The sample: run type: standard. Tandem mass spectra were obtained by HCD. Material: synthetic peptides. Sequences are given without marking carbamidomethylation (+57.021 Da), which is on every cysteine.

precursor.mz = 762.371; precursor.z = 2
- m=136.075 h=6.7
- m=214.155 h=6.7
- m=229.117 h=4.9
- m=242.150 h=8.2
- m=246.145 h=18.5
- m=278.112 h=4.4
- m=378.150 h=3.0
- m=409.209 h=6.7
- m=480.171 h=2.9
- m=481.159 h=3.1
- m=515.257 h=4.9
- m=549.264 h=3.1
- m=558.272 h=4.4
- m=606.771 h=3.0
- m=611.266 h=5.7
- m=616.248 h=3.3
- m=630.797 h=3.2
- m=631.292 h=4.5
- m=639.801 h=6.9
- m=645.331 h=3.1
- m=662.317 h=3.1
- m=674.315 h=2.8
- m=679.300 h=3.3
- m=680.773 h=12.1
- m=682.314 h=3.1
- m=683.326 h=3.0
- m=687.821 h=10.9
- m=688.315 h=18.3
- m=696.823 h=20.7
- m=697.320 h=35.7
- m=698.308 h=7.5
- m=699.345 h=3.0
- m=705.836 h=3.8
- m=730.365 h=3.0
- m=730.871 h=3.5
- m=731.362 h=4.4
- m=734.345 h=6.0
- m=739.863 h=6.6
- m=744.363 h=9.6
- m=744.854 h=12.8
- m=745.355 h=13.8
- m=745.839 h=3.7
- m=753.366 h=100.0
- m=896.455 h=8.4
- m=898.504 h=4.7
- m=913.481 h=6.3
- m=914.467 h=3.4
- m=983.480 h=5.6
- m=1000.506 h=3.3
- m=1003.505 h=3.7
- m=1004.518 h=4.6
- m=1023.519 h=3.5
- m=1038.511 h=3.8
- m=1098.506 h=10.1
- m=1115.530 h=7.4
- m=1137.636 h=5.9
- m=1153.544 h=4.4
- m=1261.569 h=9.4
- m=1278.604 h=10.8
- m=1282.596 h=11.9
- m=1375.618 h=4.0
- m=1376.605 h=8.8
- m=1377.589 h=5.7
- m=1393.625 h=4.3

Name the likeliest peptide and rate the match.
QLEDGRTLSDYNI, probability 99%

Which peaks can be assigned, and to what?
y2 = 246.15; y3 = 409.21; y5 = 611.27; y9 = 1038.51; y10 = 1153.54; y11 = 1282.60; b2 = 242.15; b6 = 699.35; b8 = 913.48; b9 = 1000.51; b10 = 1115.53; b10 2+ = 558.27; b11 = 1278.60; b11 2+ = 639.80; b12 2+ = 696.82; y2-NH3 = 229.12; b6-NH3 = 682.31; b8-NH3 = 896.46; b9-NH3 = 983.48; b10-NH3 = 1098.51; b10-H2O 2+ = 549.26; b11-NH3 = 1261.57; b11-H2O 2+ = 630.80; b11-NH3 2+ = 631.29; b12-NH3 = 1375.62; b12-H2O 2+ = 687.82; b12-NH3 2+ = 688.32; a2 = 214.16; p-H2O 2+ = 753.37; internal YN = 278.11; internal SDYN = 480.17; Imm-Y = 136.08

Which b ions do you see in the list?
b2, b6, b8, b9, b10, b11 and b12.